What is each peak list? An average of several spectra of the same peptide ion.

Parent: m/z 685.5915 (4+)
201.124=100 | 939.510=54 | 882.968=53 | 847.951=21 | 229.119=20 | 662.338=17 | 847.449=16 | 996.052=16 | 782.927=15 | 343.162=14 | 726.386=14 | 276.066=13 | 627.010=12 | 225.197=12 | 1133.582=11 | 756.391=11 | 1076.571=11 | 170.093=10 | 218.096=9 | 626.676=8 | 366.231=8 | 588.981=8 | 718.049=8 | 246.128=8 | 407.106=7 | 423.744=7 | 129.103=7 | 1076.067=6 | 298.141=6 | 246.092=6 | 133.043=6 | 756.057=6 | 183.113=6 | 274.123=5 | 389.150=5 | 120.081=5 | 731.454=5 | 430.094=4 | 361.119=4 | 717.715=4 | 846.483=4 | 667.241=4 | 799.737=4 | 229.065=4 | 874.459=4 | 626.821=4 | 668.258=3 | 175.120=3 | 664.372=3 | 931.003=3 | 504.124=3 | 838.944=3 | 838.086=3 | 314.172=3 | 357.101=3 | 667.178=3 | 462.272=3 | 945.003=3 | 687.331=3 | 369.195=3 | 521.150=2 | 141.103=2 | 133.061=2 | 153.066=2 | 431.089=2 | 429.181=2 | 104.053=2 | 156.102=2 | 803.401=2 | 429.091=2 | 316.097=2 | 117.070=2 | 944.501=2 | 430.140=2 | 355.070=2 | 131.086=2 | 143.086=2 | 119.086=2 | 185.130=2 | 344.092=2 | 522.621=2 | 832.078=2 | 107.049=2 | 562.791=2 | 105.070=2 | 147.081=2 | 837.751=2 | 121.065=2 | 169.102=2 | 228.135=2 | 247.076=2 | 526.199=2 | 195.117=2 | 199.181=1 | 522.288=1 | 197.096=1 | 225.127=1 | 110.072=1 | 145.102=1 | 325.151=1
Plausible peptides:
- DLNMDC[Carbamidomethyl]IIAEIKAQYDDIVTRSR | secure
Modifications: carbamidomethylation on C6
Formula: C115H191N33O40S2
Calculated monoisotopic mass: 2738.3368 Da
Explained intensity: 80%
Residues whose order the peaks leave open: D1-L2, Y15-D16, I18-S22
Matched peaks: 175.120 is y1, 731.454 is y6, 366.231 is y6++, 846.483 is y7, 423.744 is y7++, 562.791 is y9++, 626.821 is y10++, 662.338 is y11++, 726.386 is y12++, 782.927 is y13++, 522.288 is y13+++, 847.449 is y14++, 882.968 is y15++, 588.981 is y15+++, 939.510 is y16++, 626.676 is y16+++, 996.052 is y17++, 664.372 is y17+++, 1076.067 is y18++, 717.715 is y18+++, 1133.582 is y19++, 756.057 is y19+++, 799.737 is y20+++, 837.751 is y21+++, 229.119 is b2, 343.162 is b3, 838.944 is y14-NH3++, 874.459 is y15-NH3++, 931.003 is y16-NH3++, 325.151 is b3-H2O, 201.124 is a2, 185.130 is int(IA), 218.096 is int(NM-CO), 228.135 is int(LN), 246.092 is int(NM), 246.128 is int(C[Carbamidomethyl]I-CO), 247.076 is int(MD), 274.123 is int(C[Carbamidomethyl]I), 276.066 is int(DC[Carbamidomethyl]), 314.172 is int(IAE), 361.119 is int(NMD), 389.150 is int(DC[Carbamidomethyl]I), 407.106 is int(MDC[Carbamidomethyl]), 521.150 is int(NMDC[Carbamidomethyl]), 104.053 is M immonium, 133.043 is C(cam) immonium, 522.621 is y13+++ isotope, 627.010 is y16+++ isotope, 718.049 is y18+++ isotope, 756.391 is y19+++ isotope, 838.086 is y21+++ isotope, 847.951 is y14++ isotope, 1076.571 is y18++ isotope

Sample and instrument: organism=Homo sapiens. Fragmentation used: HCD.